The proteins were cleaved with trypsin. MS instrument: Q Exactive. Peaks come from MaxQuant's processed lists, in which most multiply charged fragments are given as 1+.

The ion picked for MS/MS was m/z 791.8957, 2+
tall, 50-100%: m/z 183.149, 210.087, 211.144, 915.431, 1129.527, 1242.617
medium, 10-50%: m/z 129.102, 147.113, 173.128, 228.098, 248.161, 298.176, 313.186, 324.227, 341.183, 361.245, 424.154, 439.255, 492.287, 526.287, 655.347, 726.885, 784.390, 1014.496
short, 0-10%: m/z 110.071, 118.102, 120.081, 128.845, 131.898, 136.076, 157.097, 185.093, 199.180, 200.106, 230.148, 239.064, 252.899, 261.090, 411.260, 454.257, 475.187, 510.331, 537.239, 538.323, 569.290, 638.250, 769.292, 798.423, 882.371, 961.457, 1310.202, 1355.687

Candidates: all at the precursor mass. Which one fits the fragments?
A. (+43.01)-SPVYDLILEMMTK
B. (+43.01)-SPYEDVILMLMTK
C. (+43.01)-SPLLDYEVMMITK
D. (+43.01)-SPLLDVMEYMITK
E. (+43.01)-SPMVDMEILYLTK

Option D. How many b and y ions does each candidate match? 5 for A, 6 for B, 13 for C, 15 for D and 6 for E.

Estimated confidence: highly likely
Identified fragments:
129.102: y_1-H2O
136.076: Y immonium
147.113: y_1
183.149: int(PL-CO)
200.106: a_2
210.087: b_2-H2O
211.144: int(PL)
228.098: b_2
230.148: y_2-H2O
248.161: y_2
261.090: int(ME)
313.186: a_3
324.227: int(PLL)
341.183: b_3
361.245: y_3
424.154: int(MEY)
439.255: int(PLLD)
475.187: int(DVME)
492.287: y_4
537.239: int(EYMI)
538.323: int(PLLDV)
569.290: b_5
655.347: y_5
726.885: y_12++
784.390: y_6
915.431: y_7
1014.496: y_8
1129.527: y_9
1242.617: y_10
1355.687: y_11